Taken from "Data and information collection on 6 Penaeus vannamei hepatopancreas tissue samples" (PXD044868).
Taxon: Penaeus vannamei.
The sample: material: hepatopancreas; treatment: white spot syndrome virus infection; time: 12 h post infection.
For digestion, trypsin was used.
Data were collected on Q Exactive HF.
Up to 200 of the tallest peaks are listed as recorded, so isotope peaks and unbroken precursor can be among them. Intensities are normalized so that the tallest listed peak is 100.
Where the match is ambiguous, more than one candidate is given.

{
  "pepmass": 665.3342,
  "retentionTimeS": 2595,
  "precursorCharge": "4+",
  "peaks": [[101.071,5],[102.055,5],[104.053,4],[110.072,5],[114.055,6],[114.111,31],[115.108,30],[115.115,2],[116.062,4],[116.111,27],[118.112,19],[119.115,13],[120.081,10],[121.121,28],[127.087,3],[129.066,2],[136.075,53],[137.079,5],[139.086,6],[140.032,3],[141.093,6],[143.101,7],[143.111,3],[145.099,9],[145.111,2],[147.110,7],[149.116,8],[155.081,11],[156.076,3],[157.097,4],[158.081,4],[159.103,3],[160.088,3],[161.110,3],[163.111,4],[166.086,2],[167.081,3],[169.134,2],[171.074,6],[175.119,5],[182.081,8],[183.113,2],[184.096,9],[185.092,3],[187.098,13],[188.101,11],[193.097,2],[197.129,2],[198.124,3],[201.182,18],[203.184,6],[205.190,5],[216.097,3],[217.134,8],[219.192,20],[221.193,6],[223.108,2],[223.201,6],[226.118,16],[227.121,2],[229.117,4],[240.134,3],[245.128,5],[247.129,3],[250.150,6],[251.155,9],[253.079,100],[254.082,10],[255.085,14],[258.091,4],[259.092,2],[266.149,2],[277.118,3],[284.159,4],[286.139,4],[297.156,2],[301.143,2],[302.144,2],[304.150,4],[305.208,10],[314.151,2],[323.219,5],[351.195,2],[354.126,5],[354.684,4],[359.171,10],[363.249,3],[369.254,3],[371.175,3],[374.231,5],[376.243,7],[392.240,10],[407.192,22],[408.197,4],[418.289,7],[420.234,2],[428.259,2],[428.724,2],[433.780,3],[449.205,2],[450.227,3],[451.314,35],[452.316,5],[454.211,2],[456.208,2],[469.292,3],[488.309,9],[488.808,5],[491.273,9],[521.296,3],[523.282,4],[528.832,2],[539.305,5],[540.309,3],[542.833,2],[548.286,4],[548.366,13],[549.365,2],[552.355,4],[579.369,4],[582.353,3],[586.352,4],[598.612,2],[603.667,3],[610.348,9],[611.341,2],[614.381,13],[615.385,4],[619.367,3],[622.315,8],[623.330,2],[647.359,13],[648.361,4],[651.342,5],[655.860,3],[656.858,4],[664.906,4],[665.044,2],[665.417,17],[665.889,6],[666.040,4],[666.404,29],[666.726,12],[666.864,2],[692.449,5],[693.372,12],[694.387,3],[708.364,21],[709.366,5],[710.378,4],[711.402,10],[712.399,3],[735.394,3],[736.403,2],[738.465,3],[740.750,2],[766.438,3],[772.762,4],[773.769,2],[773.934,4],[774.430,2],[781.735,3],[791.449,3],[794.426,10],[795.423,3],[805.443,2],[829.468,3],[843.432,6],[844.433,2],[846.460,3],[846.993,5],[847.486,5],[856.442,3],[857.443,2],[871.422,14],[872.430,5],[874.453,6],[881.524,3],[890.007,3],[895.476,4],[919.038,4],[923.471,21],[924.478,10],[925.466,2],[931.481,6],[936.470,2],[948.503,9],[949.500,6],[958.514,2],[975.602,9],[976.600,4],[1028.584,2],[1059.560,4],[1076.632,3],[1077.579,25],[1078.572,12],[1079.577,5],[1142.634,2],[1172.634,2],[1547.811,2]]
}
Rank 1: (+304.21)-SMQGYPFNPC(+57.02)LTESQYK(+304.21) (prob. 99%)
Modified residues: an iTRAQ 8-plex tag on the N-terminus, carbamidomethylation on C10 and an iTRAQ 8-plex tag on K17; Precursor mass error: -0.1 ppm; Share of listed intensity explained: 26%; Cleavages seen: 11 of 16; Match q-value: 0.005; Protein match: Arginine kinase Lit v 2 (B0FRF9); Species: Penaeus vannamei; Precursor neutral mass: 2657.308 Da; Residues the ladder does not order: P6-C10, S14-Q15
Peak labels:
imm. Y	136.075
y1	451.314
reporter	114.111
reporter	115.108
reporter	121.121
reporter	116.111
b4	708.364
reporter	118.112
b5	871.422
reporter	119.115
y2	614.381
b1	392.240
a5	843.432
b3	651.342
imm. Q	101.071
y1 M+1	452.316
b5 M+1	872.430
b4 M+1	709.366
imm. Y M+1	137.079
imm. E	102.055
y6	1059.560
b2	523.282
imm. M	104.053
y2 M+1	615.385
y4	829.468
reporter	115.115
a5 M+1	844.433
y5	958.514
y7	1172.634